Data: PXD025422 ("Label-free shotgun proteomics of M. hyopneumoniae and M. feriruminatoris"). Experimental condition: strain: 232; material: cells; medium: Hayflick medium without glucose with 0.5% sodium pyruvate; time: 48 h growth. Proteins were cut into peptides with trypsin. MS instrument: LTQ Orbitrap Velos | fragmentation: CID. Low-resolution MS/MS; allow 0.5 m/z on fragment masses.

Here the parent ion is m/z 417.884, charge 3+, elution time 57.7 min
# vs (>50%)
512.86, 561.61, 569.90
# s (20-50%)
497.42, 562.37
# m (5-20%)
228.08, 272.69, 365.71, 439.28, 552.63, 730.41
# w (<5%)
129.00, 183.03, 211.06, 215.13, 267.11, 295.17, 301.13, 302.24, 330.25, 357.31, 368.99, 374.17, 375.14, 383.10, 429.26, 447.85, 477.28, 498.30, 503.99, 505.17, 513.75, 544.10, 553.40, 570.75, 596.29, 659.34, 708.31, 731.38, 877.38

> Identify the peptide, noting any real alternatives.
1) INFFADDKPGK, probability 0.99

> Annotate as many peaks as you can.
129.00 = y1-H2O+, 211.06 = b2-NH3+, 228.08 = b2+, 272.69 = y5++, 301.13 = y3+, 330.25 = y6++, 365.71 = y7++, 375.14 = b3+, 429.26 = y4+, 439.28 = y8++, 512.86 = y9++, 569.90 = y10++, 659.34 = y6+, 708.31 = b6+, 730.41 = y7+, 731.38 = y7+ M+1, 877.38 = y8+

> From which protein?
DUF1410 domain-containing protein (mhp446, Q600K9, Mesomycoplasma hyopneumoniae), residues 400 to 410.

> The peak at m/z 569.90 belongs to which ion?
m/z 569.90 is labelled y10++, which refers to the last 10 residues (NFFADDKPGK), charge 2+.

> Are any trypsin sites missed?
Missed sites: 0.

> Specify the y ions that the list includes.
y3, y4, y5, y6, y7, y8, y9 and y10.